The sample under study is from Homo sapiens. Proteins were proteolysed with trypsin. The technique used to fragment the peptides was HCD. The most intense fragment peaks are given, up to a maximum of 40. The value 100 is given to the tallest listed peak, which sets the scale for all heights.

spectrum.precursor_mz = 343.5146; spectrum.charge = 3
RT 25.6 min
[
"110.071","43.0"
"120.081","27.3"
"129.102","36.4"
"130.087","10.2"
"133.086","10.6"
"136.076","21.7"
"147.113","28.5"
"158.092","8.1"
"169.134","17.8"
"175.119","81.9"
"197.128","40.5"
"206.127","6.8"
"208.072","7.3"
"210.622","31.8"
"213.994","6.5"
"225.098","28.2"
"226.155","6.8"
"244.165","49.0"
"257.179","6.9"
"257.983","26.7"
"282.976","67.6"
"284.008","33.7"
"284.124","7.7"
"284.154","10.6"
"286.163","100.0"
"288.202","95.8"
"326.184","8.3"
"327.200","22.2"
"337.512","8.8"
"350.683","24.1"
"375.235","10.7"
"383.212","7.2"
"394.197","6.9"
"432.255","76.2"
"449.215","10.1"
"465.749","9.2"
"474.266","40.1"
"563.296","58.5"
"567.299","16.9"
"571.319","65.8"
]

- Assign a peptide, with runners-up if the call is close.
  QLSHMGSIR - near certain, 99%

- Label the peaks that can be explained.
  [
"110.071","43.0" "immonium H"
"120.081","27.3" "?"
"129.102","36.4" "?"
"130.087","10.2" "?"
"133.086","10.6" "?"
"136.076","21.7" "?"
"147.113","28.5" "?"
"158.092","8.1" "y1-NH3"
"169.134","17.8" "?"
"175.119","81.9" "y1"
"197.128","40.5" "?"
"206.127","6.8" "?"
"208.072","7.3" "?"
"210.622","31.8" "?"
"213.994","6.5" "?"
"225.098","28.2" "?"
"226.155","6.8" "?"
"244.165","49.0" "?"
"257.179","6.9" "?"
"257.983","26.7" "?"
"282.976","67.6" "?"
"284.008","33.7" "?"
"284.124","7.7" "?"
"284.154","10.6" "?"
"286.163","100.0" "?"
"288.202","95.8" "y2"
"326.184","8.3" "?"
"327.200","22.2" "?"
"337.512","8.8" "precursor-H2O^3"
"350.683","24.1" "y6^2"
"375.235","10.7" "y3"
"383.212","7.2" "?"
"394.197","6.9" "y7^2"
"432.255","76.2" "y4"
"449.215","10.1" "b4-NH3"
"465.749","9.2" "?"
"474.266","40.1" "?"
"563.296","58.5" "y5"
"567.299","16.9" "?"
"571.319","65.8" "?"
]

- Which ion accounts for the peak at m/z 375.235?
  You are looking at y3 at m/z 375.235, which corresponds to the last 3 residues (SIR), charge 1+.